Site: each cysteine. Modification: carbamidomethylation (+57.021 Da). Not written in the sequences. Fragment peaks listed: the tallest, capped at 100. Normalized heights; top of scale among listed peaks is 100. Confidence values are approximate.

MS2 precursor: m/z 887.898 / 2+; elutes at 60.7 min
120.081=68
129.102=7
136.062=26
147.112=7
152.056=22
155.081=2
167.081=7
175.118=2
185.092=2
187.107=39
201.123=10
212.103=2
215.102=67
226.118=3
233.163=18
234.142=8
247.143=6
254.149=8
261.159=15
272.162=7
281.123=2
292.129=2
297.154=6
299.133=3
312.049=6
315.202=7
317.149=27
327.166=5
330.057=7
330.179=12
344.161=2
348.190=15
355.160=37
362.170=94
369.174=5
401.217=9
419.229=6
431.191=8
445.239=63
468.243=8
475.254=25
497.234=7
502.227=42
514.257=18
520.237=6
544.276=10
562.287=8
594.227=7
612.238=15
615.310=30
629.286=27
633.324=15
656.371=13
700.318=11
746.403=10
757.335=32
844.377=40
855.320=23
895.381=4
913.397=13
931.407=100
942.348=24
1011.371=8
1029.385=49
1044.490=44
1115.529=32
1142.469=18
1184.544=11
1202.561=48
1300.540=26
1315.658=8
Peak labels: 147.11: y1, 234.14: y2, 348.19: y3, 445.24: y4, 612.24: y5, 855.32: y8, 942.35: y9, 1029.39: y10, 1142.47: y11, 1300.54: y13, 215.10: b2, 362.17: b3, 475.25: b4, 562.29: b5, 633.32: b6, 746.40: b7, 129.10: y1-H2O, 330.18: y3-H2O, 514.26: y5-H3PO4, 594.23: y5-H2O, 629.29: y6-H3PO4, 700.32: y7-H3PO4, 844.38: y9-H3PO4, 931.41: y10-H3PO4, 1011.37: y10-H2O, 1044.49: y11-H3PO4, 1115.53: y12-H3PO4, 1202.56: y13-H3PO4, 344.16: b3-H2O, 544.28: b5-H2O, 615.31: b6-H2O, 187.11: a2, 201.12: int LS, 212.10: int PN, 233.16: int FL-CO, 247.14: int VF, 254.15: int LSA-H2O, 261.16: int FL, 272.16: int LSA, 281.12: int PNS-H2O, 299.13: int PNS, 419.23: int FLSA, 120.08: F immonium
Plausible peptides:
#1 DVFLSAISSGADS[Phospho]PNSK (99%)
Modified residues: phosphorylation on S13
Elemental formula: C72H116N19O31P
Calculated mass: 1773.7822 Da
Backbone bonds with an ion: 13 of 16
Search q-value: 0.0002
From protein: Tudor domain-containing protein 7 (TDRD7, Q8NHU6)
Residues: 847-863
Species: Homo sapiens

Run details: The analysed material came from Homo sapiens. Conditions of this sample: material: cancer cell line. The enzyme used for digestion was trypsin. Which instrument? Q Exactive Plus.